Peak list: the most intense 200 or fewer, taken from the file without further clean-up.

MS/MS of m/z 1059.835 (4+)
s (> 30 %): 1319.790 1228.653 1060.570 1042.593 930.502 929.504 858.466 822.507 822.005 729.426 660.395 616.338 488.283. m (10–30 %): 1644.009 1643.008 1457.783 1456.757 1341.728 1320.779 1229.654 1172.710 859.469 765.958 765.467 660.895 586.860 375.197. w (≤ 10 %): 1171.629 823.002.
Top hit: LVKPHGVSLAGIFPLLPNVAWTNQGAVDLGELAELQLEAR
Est. probability: 90%
Modifications: none
Molecular formula: C194H311N51O55
Theoretical neutral mass: 4235.3107 Da
Explained intensity: 89%
Cleavages seen: 15 of 39
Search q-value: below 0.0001
Protein: 2,3,4,5-tetrahydropyridine-2,6-dicarboxylate N-succinyltransferase (dapD, Q88MP1)
Organism: Pseudomonas putida
Ion assignments: 375.197 = y3, 488.283 = y4, 616.338 = y5, 729.426 = y6, 858.466 = y7, 929.504 = y8, 1042.593 = y9, 1171.629 = y10, 1228.653 = y11, 1341.728 = y12, 1456.757 = y13, 1172.710 = b12, 586.860 = b12^2, 1319.790 = b13, 660.395 = b13^2, 765.467 = b15^2, 1643.008 = b16, 822.005 = b16^2, 660.895 = b13^2 M+1, 822.507 = b16^2 M+1, 823.002 = b16^2 M+2, 859.469 = y7 M+1, 930.502 = y8 M+1, 1229.654 = y11 M+1, 1644.009 = b16 M+1

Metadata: Sample: Pseudomonas putida KT2440. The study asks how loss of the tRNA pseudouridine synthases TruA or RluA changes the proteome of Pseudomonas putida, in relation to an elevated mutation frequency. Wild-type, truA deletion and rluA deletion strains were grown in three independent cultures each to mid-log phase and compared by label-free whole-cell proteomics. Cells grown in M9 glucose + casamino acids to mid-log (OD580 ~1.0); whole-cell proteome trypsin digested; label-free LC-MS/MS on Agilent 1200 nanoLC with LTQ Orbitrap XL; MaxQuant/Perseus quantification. Sample conditions: strain: PaW85 (KT2440 isogenic); material: whole cells; genotype: truA deletion; medium: M9 glucose + casamino acids; time: mid-log phase. Digestion protease: trypsin. The data come from LTQ Orbitrap XL.